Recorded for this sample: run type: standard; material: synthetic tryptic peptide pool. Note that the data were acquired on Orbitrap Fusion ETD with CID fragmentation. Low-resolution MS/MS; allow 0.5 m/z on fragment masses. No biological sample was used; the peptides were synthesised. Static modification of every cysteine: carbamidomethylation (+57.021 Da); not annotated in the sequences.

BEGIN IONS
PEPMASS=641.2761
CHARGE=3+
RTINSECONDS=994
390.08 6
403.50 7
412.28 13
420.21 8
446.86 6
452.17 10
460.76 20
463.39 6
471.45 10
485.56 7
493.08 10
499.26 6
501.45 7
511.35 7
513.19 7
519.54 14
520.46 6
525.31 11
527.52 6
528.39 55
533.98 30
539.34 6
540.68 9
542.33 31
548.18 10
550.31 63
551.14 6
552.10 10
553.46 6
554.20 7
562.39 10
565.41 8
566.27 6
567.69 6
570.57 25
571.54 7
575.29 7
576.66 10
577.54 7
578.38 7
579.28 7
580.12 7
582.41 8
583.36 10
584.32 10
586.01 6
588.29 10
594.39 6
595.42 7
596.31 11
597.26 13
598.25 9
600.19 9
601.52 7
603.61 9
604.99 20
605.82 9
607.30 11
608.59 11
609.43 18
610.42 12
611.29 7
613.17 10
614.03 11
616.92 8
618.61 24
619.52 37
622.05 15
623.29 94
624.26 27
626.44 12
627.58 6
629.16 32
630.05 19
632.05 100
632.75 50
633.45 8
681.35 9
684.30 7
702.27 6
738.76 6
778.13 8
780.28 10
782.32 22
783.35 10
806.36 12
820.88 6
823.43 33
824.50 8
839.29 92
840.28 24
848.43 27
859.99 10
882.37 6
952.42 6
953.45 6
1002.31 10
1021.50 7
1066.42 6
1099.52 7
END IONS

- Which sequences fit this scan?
  IISHSGNNPYGCEECGK
Estimated confidence: very strong, 99%

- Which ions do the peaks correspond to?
  493.08  y4
782.32  y6
839.29  y7
1002.31  y8
1099.52  y9
550.31  y9^2
607.30  y10^2
848.43  y15^2
595.42  b6
823.43  b8
412.28  b8^2
460.76  b9^2
542.33  b10^2
859.99  b15^2
783.35  y6 13C
824.50  b8 13C
840.28  y7 13C

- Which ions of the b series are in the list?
  b6, b8, b9, b10 and b15.